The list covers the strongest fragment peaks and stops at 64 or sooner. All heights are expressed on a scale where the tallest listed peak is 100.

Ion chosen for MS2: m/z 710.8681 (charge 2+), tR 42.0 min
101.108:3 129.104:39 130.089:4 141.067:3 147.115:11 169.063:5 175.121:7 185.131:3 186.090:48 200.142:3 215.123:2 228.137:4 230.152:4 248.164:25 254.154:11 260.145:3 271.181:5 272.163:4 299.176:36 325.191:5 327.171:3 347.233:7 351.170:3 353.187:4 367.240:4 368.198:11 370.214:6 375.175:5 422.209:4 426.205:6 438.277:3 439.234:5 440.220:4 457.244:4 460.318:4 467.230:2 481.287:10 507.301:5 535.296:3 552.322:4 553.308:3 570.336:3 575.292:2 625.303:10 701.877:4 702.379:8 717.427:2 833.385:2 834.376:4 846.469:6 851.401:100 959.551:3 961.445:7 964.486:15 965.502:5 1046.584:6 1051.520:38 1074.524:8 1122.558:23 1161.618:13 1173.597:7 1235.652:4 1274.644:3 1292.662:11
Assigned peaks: 175.12 (y1 +R) | 467.23 (y3 +YE) | 625.30 (y5 +GT) | 851.40 (y7 +PE) | 426.21 (y7^2) | 964.49 (y8 +L) | 1051.52 (y9 +S) | 1122.56 (y10 +A) | 1235.65 (y11 +L) | 186.09 (b2 +AN) | 299.18 (b3 +L) | 370.21 (b4 +A) | 457.24 (b5 +S) | 570.34 (b6 +L) | 833.39 (y7-H2O) | 834.38 (y7-NH3) | 169.06 (b2-NH3) | 353.19 (b4-NH3) | 439.23 (b5-H2O) | 440.22 (b5-NH3) | 552.32 (b6-H2O) | 553.31 (b6-NH3) | 271.18 (a3) | 185.13 (internal LA) | 200.14 (internal NL-CO) | 228.14 (internal NL) | 254.15 (internal LAS-H2O) | 272.16 (internal LAS)
Match: ANLASLPEGTYER - confident
Formula: C61H97N17O22
Mass error: +15.6 ppm
Matched intensity: 59%
Cleavages seen: 8 of 12
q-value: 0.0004
Protein's organism: Carnobacterium divergens
Observed mass: 1419.722 Da
Order taken from the database: A1-N2, P7-E8, G9-T10, Y11-E12
Probable co-eluting peptide: KMDSLEQELVTK, 2+, precursor 710.88. Ions: 147.12 (y1) | 248.16 (y2) | 260.15 (b2) | 347.23 (y3) | 375.18 (b3) | 460.32 (y4) | 575.29 (b5) | 717.43 (y6) | 846.47 (y7) | 959.55 (y8) | 961.45 (b8) | 1046.58 (y9) | 1074.52 (b9) | 1161.62 (y10) | 1173.60 (b10) | 1274.64 (b11) | 1292.66 (y11)

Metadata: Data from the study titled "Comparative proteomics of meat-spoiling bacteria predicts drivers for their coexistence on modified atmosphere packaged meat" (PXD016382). Sample conditions: material: bacterial cells; medium: meat simulation medium; time: exponential growth phase. Enzymatic digestion was performed using trypsin. Instrument used: Q Exactive HF-X. Fragmentation used: HCD.